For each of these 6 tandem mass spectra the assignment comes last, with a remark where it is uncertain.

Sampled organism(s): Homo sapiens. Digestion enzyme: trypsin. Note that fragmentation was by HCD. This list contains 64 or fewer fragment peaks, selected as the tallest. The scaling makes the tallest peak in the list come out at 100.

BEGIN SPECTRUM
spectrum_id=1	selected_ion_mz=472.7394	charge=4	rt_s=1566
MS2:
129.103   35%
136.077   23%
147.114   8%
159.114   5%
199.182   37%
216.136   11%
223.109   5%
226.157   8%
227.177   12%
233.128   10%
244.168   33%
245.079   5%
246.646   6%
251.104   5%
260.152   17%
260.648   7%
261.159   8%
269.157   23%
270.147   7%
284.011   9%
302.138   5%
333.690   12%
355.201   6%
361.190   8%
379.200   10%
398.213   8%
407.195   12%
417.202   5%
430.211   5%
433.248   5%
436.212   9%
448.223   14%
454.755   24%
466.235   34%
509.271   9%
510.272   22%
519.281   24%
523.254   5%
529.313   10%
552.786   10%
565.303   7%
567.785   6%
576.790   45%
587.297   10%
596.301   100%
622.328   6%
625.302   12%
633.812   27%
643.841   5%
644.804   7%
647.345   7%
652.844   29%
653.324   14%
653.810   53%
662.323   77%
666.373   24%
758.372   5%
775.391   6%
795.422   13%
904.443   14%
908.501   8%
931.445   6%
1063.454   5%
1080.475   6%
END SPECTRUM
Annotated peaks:
147.114: y1 +K
244.168: y2 +P
529.313: y4 +RE
666.373: y5 +H
333.690: y5++
795.422: y6 +E
398.213: y6++
908.501: y7 +L
454.755: y7++
519.281: y8++ +E
576.790: y9++ +D
633.812: y10++ +N
662.323: y11++ +G
216.136: b2 +SK
379.200: b3 +Y
466.235: b4 +S
565.303: b5 +V
622.328: b6 +G
758.372: b13++
129.103: y1-H2O
226.157: y2-H2O
355.201: y3-H2O
510.272: y8-H2O++
567.785: y9-H2O++
625.302: y10-NH3++
653.324: y11-H2O++
653.810: y11-NH3++
361.190: b3-H2O
448.223: b4-H2O
223.109: int YS-CO
245.079: int DE
251.104: int YS
407.195: int YSVG
136.077: Imm-Y
ID: SKYSVGNDELEHREPK
Reliability: 99%
Calculated monoisotopic mass: 1886.9123 Da
Precursor mass error: +8.6 ppm
Matched intensity: 61%
Protein: Sterile alpha motif domain-containing protein 15 (SAMD15, Q9P1V8)
Residues: 430-445

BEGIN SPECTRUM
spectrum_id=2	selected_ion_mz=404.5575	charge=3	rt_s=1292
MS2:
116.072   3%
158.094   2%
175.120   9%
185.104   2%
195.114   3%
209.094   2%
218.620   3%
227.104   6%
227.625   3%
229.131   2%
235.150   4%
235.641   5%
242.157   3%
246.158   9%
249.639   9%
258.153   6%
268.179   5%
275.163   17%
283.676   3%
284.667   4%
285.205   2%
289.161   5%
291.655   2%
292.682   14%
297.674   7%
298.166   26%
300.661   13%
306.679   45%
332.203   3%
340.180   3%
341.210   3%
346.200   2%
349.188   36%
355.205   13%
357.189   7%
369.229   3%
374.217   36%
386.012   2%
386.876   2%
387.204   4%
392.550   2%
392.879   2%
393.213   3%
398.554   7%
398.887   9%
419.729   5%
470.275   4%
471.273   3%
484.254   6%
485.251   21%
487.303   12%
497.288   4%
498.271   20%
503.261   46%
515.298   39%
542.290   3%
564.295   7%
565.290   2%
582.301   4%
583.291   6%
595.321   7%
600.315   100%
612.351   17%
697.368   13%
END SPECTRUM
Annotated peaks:
175.120: y1 +R
246.158: y2 +A
374.217: y3 +Q
503.261: y4 +E
600.315: y5 +P
300.661: y5++
697.368: y6 +P
349.188: y6++
542.290: y9++ +RTE
285.205: b2 +KR
515.298: b4 +TE
258.153: b4++
612.351: b5 +P
306.679: b5++
355.205: b6++ +P
419.729: b7++ +E
158.094: y1-NH3
229.131: y2-NH3
357.189: y3-NH3
485.251: y4-H2O
582.301: y5-H2O
583.291: y5-NH3
291.655: y5-H2O++
340.180: y6-H2O++
268.179: b2-NH3
369.229: b3-NH3
497.288: b4-H2O
498.271: b4-NH3
249.639: b4-NH3++
595.321: b5-NH3
297.674: b5-H2O++
298.166: b5-NH3++
346.200: b6-H2O++
487.303: a4
398.554: precursor-H2O+++
398.887: precursor-NH3+++
195.114: int PP
209.094: int EP-H2O
227.104: int EP
387.204: int RTE
484.254: int RTEP
ID: KRTEPPEQAR
Reliability: 99%
Calculated monoisotopic mass: 1210.6418 Da
Precursor mass error: +7.3 ppm
Matched intensity: 85%
Protein: Sterile alpha motif domain-containing protein 15 (SAMD15, Q9P1V8)
Residues: 252-261

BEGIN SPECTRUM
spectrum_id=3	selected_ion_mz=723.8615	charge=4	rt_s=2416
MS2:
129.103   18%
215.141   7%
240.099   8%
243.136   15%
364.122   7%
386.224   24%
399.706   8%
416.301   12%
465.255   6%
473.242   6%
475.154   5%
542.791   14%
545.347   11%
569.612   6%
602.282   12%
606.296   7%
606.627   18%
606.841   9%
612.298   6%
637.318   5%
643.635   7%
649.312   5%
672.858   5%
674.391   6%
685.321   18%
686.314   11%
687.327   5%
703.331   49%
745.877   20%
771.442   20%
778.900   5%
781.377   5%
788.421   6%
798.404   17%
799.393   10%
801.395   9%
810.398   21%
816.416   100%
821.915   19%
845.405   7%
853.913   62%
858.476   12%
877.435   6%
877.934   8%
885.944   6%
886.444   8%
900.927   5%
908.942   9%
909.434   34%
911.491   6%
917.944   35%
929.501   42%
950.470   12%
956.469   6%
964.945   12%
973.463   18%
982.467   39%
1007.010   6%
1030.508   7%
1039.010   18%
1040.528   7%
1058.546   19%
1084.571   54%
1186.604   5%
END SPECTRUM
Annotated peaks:
416.301: y3 +IRK
545.347: y4 +E
674.391: y5 +E
771.442: y6 +P
386.224: y6++
858.476: y7 +S
1084.571: y9 +PE
542.791: y9++
606.841: y10++ +K
745.877: y12++ +MM[+15.9949]
810.398: y13++ +E
853.913: y14++ +S
569.612: y14+++
917.944: y15++ +Q
612.298: y15+++
982.467: y16++ +E
1039.010: y17++ +L
473.242: b4
602.282: b5 +E
703.331: b6 +T
816.416: b7 +I
929.501: b8 +L
465.255: b8++
1058.546: b9 +E
1186.604: b10 +Q
637.318: b11++ +S
129.103: y1-H2O
801.395: y13-H2O++
821.915: y14-CH4SO++
845.405: y14-NH3++
885.944: y15-CH4SO++
908.942: y15-H2O++
909.434: y15-NH3++
950.470: y16-CH4SO++
973.463: y16-H2O++
1007.010: y17-CH4SO++
685.321: b6-H2O
798.404: b7-H2O
799.393: b7-NH3
399.706: b7-H2O++
911.491: b8-H2O
1040.528: b9-H2O
788.421: a7
215.141: int TI
243.136: int LE
886.444: y15-CH4SO++ isotope
ID: KTNEETILEQSEMM[+15.9949]KPESPEEIRK
Reliability: 55%
Next best: KTNEETILEQSEM[+15.9949]MKPESPEEIRK (40%)
The site of the modification is ambiguous.
Protein: Sterile alpha motif domain-containing protein 15 (SAMD15, Q9P1V8)
Residues: 343-366

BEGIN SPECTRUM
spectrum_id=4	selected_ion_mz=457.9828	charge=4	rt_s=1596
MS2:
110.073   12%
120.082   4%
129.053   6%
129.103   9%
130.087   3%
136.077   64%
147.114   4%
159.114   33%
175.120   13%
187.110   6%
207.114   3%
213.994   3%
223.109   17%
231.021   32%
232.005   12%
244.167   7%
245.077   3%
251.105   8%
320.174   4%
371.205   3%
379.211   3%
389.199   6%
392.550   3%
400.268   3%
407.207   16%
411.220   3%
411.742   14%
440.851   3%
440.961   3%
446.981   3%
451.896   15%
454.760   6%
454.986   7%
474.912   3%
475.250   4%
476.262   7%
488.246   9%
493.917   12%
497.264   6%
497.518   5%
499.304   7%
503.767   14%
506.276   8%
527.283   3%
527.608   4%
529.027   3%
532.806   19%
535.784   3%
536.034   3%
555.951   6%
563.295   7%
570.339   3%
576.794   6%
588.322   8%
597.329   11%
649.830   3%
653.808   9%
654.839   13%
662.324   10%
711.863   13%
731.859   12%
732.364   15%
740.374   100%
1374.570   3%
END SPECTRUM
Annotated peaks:
175.120: y1 +R
400.268: y3 +PK
411.742: y6++ +HRE
476.262: y7++ +E
532.806: y8++ +L
597.329: y9++ +E
654.839: y10++ +D
711.863: y11++ +N
474.912: y11+++
740.374: y12++ +G
493.917: y12+++
555.951: y14+++ +SV
251.105: b2 +YS
588.322: y9-H2O++
731.859: y12-NH3++
223.109: a2
159.114: int SV-CO
187.110: int SV
245.077: int DE
110.073: Imm-H
136.077: Imm-Y
475.250: y11+++ isotope
732.364: y12-NH3++ isotope
ID: YSVGNDELEHREPKR
Reliability: 99%
Calculated monoisotopic mass: 1827.8864 Da
Precursor mass error: +8.6 ppm
Matched intensity: 60%
Protein: Sterile alpha motif domain-containing protein 15 (SAMD15, Q9P1V8)
Residues: 432-446

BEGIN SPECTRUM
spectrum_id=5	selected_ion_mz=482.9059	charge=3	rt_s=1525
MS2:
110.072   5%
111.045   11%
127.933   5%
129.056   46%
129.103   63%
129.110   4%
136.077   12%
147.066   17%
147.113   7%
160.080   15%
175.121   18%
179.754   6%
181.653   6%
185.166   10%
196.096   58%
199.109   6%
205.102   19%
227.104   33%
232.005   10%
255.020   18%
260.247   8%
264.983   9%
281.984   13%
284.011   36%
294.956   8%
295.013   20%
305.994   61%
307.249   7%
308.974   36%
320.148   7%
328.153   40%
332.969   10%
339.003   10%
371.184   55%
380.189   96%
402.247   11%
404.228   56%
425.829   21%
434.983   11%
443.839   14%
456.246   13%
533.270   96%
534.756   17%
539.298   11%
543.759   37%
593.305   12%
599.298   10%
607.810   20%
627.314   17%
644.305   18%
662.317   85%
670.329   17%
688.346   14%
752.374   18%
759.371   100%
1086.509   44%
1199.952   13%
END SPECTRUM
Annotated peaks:
175.121: y1 +R
404.228: y3 +TQ
533.270: y4 +E
662.317: y5 +E
759.371: y6 +P
380.189: y6++
1086.509: y9 +PET
543.759: y9++
607.810: y10++ +K
688.346: b6
644.305: y5-H2O
371.184: y6-H2O++
534.756: y9-H2O++
599.298: y10-NH3++
670.329: b6-H2O
205.102: a2
199.109: int TP
227.104: int PE
328.153: int PET
456.246: int TKPE
ID: MTKPETPEETQR
Reliability: 99%
Calculated monoisotopic mass: 1445.6820 Da
Precursor mass error: +9.5 ppm
Matched intensity: 55%
Protein: Sterile alpha motif domain-containing protein 15 (SAMD15, Q9P1V8)
Residues: 235-246

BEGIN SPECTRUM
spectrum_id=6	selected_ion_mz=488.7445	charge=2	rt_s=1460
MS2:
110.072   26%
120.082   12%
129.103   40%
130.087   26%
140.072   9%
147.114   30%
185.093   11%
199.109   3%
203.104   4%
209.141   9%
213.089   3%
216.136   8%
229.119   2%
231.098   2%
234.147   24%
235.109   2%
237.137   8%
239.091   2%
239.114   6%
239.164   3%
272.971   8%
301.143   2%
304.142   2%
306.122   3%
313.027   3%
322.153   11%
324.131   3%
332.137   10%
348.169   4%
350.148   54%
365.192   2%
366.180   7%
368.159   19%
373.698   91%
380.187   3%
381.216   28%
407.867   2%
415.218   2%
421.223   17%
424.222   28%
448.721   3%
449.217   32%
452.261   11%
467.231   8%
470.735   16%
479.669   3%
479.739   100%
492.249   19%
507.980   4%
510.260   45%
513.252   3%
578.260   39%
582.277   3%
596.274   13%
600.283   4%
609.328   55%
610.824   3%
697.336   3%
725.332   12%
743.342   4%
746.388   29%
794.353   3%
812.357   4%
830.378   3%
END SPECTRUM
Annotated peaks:
147.114: y1 +K
234.147: y2 +S
381.216: y3 +F
510.260: y4 +E
609.328: y5 +V
746.388: y6 +H
373.698: y6++
424.222: y7++ +T
231.098: b2 +ET
368.159: b3 +H
467.231: b4 +V
596.274: b5 +E
743.342: b6 +F
830.378: b7 +S
129.103: y1-H2O
130.087: y1-NH3
216.136: y2-H2O
492.249: y4-H2O
415.218: y7-H2O++
213.089: b2-H2O
350.148: b3-H2O
449.217: b4-H2O
578.260: b5-H2O
725.332: b6-H2O
812.357: b7-H2O
203.104: a2
479.739: precursor-H2O++
209.141: int HV-CO
229.119: int VE
235.109: int FS
237.137: int HV
239.114: int TH
348.169: int HVE-H2O
366.180: int HVE
513.252: int HVEF
110.072: Imm-H
120.082: Imm-F
ID: ETHVEFSK
Reliability: 99%
Calculated monoisotopic mass: 975.4662 Da
Precursor mass error: +8.5 ppm
Matched intensity: 84%
Protein: Sterile alpha motif domain-containing protein 15 (SAMD15, Q9P1V8)
Residues: 414-421